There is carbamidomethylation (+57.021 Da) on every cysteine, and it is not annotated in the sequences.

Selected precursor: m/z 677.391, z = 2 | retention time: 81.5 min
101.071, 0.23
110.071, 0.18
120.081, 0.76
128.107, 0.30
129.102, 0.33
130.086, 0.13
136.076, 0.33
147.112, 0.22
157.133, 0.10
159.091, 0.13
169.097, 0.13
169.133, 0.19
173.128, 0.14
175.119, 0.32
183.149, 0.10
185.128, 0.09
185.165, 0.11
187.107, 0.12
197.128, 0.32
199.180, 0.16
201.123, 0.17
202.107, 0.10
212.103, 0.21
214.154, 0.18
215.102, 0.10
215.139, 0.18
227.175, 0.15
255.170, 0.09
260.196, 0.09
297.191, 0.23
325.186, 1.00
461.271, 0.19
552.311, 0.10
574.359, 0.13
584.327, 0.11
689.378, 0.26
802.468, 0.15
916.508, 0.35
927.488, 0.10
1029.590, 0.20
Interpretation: [Delta:H(2)C(2)]-LGQLNIDISNIK
Confidence: high, 90%
Bond coverage: 9 of 11; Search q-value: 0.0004; Protein's organism: Mus musculus; Observed mass: 1352.767 Da; Residues whose order the peaks leave open: L1-G2, S9-N10
Marked peaks: b3 325.19 | y8 916.51 | y1-H2O 129.10 | b2 197.13 | y6 689.38 | a3 297.19 | immonium Q 101.07 | y1 147.11 | y9 1029.59 | y4 461.27 | a2 169.13 | int IS 201.12 | y7 802.47 | int IS-CO 173.13 | y1-NH3 130.09 | y5 574.36 | b5 552.31 | y2 260.20

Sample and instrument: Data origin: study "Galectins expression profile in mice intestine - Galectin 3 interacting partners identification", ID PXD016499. The sample under study is from Mus musculus. Sample details: strain: C57BL/6; material: jejunum enterocytes. Proteolysis was carried out with trypsin. The fragments were produced by HCD.